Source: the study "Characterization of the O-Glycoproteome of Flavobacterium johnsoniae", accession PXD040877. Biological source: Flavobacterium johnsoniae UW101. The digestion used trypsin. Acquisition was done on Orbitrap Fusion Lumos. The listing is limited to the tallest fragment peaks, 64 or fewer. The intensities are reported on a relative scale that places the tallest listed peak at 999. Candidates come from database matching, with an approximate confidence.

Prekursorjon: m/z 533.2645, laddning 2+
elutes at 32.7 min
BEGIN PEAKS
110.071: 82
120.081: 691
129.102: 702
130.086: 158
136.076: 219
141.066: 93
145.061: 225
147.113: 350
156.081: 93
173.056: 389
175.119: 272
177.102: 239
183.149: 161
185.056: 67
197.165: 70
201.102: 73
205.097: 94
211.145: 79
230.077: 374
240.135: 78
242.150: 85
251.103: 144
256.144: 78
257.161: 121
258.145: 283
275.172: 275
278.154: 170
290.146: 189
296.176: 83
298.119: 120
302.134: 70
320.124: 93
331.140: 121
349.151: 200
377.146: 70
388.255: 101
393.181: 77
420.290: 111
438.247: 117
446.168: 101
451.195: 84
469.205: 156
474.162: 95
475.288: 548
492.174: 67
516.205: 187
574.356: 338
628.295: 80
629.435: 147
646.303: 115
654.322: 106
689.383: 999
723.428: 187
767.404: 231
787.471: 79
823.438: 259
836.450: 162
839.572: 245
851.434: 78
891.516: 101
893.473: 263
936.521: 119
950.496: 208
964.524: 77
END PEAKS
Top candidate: N[Deamidated]GGFDVSIQK 0.99
Elemental formula: C46H72N12O17; Explained intensity: 60%; Bond coverage: 9 of 9; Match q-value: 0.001; Order taken from the database: none
Fragment annotation:
120.081  Imm-F
129.102  y1-H2O
130.086  y1-NH3
145.061  a2
147.113  y1
173.056  b2
177.102  internal GF-CO
205.097  internal GF
230.077  b3
242.150  internal IQ
257.161  y2-H2O
258.145  y2-NH3
275.172  y2
302.134  internal DVS
320.124  internal GFD
349.151  a4
377.146  b4
388.255  y3
474.162  b5-H2O
475.288  y4
492.174  b5
574.356  y5
689.383  y6
836.450  y7
893.473  y8
950.496  y9